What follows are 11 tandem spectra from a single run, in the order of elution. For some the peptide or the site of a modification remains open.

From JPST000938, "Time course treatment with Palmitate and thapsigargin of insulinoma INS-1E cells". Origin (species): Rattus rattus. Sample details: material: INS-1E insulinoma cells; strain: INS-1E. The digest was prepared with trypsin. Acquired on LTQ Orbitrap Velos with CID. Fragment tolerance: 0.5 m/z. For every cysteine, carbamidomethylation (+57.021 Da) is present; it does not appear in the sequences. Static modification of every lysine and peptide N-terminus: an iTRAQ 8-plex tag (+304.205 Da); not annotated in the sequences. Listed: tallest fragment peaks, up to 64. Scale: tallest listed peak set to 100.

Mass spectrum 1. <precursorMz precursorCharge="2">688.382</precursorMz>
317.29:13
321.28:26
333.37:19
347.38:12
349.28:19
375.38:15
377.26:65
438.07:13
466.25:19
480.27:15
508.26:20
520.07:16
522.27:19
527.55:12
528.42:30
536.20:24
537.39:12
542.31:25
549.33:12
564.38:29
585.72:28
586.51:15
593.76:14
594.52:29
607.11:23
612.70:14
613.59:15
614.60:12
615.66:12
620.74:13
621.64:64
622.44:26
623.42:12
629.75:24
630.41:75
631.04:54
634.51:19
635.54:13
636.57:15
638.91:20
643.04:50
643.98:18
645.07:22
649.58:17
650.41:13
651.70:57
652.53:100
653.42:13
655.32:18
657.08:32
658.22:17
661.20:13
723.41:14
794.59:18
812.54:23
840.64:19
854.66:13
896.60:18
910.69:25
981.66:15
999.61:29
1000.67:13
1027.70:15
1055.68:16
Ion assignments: none made
Putative peptide: unknown

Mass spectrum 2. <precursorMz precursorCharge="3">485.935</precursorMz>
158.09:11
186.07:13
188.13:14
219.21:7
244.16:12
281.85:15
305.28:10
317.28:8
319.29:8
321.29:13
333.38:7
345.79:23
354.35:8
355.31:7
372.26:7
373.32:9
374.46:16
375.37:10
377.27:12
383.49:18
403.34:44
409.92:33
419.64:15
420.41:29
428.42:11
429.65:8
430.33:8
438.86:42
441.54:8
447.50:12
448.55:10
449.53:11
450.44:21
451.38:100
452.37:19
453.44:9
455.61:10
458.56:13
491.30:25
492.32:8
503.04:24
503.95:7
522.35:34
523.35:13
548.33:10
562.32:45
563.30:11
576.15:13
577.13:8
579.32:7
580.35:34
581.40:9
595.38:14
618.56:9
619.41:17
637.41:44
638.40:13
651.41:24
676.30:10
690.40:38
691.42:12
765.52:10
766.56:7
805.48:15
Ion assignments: 451.38 (y1 +K), 580.35 (y2 +E), 651.41 (y3 +A), 548.33 (b2 +DQ), 805.48 (b4 +QE), 403.34 (b4^2), 438.86 (b5^2 +A), 452.37 (y1+i), 581.40 (y2+i)
Putative peptide: DQQEAEK, probability 70%; or DQAEGAEK, probability 15%
The fragments do not clearly separate these candidates.

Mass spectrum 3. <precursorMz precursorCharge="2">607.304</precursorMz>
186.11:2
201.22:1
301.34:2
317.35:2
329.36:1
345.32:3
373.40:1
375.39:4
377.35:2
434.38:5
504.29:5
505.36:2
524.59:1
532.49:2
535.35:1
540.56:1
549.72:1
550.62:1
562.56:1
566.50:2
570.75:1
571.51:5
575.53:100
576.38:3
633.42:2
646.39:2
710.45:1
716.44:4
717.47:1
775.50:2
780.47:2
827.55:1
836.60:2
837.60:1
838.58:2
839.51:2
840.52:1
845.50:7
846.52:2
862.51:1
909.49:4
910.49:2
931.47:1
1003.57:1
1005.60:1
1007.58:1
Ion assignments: 375.39 (y3 +SIR), 504.29 (y4 +E), 780.47 (y6 +M[+15.9949]E), 434.38 (b1 +E), 909.49 (b5-NH3), 505.36 (y4+i), 910.49 (b5-NH3+i)
Putative peptide: EM[+15.9949]EESIR, probability 90%
Modifications: oxidation on M2; Chemical formula: C42[13C]7H84N13[15N]O19S; Share of listed intensity explained: 12%; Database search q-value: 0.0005

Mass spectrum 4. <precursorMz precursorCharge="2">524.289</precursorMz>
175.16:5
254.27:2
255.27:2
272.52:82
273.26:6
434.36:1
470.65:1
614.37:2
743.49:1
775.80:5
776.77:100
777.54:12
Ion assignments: none made
Putative peptide: no reliable match

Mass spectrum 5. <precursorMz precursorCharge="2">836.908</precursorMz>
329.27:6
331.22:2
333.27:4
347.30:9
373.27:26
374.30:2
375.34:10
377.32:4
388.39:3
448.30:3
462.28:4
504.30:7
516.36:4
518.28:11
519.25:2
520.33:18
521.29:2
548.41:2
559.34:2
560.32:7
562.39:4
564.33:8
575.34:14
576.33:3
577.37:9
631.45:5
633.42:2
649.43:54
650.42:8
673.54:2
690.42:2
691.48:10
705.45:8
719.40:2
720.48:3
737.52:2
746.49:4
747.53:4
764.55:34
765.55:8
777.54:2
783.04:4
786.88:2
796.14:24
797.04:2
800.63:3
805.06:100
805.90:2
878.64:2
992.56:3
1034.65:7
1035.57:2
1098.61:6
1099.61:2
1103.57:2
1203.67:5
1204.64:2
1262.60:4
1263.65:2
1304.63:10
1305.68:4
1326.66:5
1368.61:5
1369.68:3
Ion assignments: 347.30 (y3 +TAR), 462.28 (y4 +D), 575.34 (y5 +L), 690.42 (y6 +D), 992.56 (y9 +NTS), 1098.61 (b7), 1326.66 (b9 +LD), 329.27 (y3-H2O), 1103.57 (y10-NH3), 576.33 (y5+i), 1099.61 (b7+i)
Putative peptide: TM[+15.9949]QNTSDLDTAR, probability 90%
Modifications: oxidation on M2; Chemical formula: C59[13C]7H113N20[15N]O27S; Share of listed intensity explained: 11%; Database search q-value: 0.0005

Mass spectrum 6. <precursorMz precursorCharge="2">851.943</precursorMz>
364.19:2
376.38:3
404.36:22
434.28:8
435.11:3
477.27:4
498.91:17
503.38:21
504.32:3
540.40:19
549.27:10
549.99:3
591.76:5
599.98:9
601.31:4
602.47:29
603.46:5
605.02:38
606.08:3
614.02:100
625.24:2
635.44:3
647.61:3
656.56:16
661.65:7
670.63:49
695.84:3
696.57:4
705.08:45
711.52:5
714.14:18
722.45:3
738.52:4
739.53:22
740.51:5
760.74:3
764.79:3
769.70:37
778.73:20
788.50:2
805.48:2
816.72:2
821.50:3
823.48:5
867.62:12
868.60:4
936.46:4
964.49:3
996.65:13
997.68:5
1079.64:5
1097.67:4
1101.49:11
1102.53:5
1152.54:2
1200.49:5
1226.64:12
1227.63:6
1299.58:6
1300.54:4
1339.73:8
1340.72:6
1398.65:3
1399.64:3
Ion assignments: 364.19 (y3 +SEE), 477.27 (y4 +I), 964.49 (y8), 1101.49 (y9 +H), 1200.49 (y10 +V), 1299.58 (y11 +V), 404.36 (b1 +V), 503.38 (b2 +V), 602.47 (b3 +V), 739.53 (b4 +H), 867.62 (b5 +Q), 996.65 (b6 +E), 498.91 (b6^2), 1097.67 (b7 +T), 549.27 (b7^2), 1226.64 (b8 +E), 614.02 (b8^2), 1339.73 (b9 +I), 670.63 (b9^2), 714.14 (b10^2 +S), 778.73 (b11^2 +E), 1079.64 (b7-H2O), 540.40 (b7-H2O^2), 605.02 (b8-H2O^2), 705.08 (b10-H2O^2), 376.38 (a1), 711.52 (a4), 504.32 (b2+i), 603.46 (b3+i), 740.51 (b4+i), 868.60 (b5+i), 997.68 (b6+i), 1102.53 (y9+i), 1227.63 (b8+i), 1300.54 (y11+i), 1340.72 (b9+i)
Putative peptide: VVVHQETEISEE, probability 99%
Modifications: only the fixed ones; Chemical formula: C66[13C]7H119N18[15N]O27; Share of listed intensity explained: 79%; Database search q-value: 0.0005

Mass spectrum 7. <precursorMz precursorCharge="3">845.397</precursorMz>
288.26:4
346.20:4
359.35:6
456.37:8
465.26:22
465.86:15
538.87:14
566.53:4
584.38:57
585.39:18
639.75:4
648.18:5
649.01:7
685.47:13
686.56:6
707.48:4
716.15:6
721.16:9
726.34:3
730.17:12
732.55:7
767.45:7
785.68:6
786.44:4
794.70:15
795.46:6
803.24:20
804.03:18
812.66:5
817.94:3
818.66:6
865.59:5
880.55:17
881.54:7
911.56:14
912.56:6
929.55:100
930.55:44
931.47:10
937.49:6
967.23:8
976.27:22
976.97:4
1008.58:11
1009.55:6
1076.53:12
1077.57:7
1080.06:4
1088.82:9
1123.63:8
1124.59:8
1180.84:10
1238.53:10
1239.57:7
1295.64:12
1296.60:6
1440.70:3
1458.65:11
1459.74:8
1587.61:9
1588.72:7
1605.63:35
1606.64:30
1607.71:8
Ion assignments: 288.26 (y2 +LR), 359.35 (y3 +A), 584.38 (y6 +PGA), 685.47 (y7 +T), 929.55 (y9 +PM[+15.9949]), 465.26 (y9^2), 1076.53 (y10 +M[+15.9949]), 538.87 (y10^2), 649.01 (y12^2 +GY), 767.45 (b5), 880.55 (b6 +L), 937.49 (b7 +G), 1008.58 (b8 +A), 1123.63 (b9 +D), 1238.53 (b10 +D), 1295.64 (b11 +G), 1458.65 (b12 +Y), 730.17 (b12^2), 1605.63 (b13 +M[+15.9949]), 803.24 (b13^2), 1088.82 (b19^2), 1180.84 (b21^2 +AL), 911.56 (y9-H2O), 1440.70 (b12-H2O), 967.23 (b16-H2O^2), 976.27 (b16^2 or y19-H2O^2), 585.39 (y6+i), 686.56 (y7+i), 881.54 (b6+i), 930.55 (y9+i), 1009.55 (b8+i), 1077.57 (y10+i), 1459.74 (b12+i), 1606.64 (b13+i)
Putative peptide: SSSSNLGADDGYM[+15.9949]PM[+15.9949]TPGAALR, probability 99%
Modifications: oxidation on M13 and oxidation on M15; Chemical formula: C97[13C]7H168N29[15N]O39S2; Share of listed intensity explained: 73%; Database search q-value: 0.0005

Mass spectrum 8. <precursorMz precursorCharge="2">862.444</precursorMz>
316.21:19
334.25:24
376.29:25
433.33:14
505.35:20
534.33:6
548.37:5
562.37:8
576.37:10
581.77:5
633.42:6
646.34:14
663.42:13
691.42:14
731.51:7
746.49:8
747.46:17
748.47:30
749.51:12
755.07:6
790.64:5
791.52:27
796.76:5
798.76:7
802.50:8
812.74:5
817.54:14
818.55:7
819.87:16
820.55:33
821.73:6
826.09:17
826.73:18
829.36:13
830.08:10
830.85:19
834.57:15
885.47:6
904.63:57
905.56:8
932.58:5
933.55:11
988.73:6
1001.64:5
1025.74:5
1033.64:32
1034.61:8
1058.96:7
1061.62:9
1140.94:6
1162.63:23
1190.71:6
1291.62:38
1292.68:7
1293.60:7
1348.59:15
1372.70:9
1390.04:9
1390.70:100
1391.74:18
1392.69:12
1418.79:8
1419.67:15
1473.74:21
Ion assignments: none made
Putative peptide: no reliable match

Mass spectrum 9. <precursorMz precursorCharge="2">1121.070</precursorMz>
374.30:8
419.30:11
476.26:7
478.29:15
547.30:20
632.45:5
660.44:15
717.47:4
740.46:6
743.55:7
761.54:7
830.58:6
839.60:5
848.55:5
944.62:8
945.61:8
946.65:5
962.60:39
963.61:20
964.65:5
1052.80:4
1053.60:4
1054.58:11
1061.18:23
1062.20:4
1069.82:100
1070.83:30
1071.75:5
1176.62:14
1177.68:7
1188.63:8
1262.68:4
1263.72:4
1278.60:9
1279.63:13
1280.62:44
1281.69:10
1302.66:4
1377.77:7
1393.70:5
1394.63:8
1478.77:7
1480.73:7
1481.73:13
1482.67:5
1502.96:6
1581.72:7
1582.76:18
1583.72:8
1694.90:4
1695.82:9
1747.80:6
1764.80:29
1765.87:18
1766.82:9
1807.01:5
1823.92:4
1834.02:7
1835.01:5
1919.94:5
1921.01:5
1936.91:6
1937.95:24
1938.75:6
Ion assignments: none made
Putative peptide: not identified

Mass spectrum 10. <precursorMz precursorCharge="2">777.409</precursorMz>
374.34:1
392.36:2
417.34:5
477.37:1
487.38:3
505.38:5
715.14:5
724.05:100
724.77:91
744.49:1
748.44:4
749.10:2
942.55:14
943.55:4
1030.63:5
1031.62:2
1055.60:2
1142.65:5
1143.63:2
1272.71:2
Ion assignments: none made
Putative peptide: none found

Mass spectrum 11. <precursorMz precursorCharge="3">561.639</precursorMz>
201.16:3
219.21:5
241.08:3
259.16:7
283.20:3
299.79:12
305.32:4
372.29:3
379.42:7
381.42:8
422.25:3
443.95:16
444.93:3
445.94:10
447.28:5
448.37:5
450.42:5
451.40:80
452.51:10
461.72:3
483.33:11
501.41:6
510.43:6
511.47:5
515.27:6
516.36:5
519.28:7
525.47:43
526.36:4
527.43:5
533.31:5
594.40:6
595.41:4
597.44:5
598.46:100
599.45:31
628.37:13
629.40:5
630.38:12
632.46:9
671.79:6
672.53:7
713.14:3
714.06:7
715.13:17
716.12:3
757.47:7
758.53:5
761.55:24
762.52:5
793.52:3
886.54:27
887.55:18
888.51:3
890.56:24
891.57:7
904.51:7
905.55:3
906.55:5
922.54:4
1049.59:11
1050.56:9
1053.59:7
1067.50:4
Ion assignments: none made
Putative peptide: no reliable match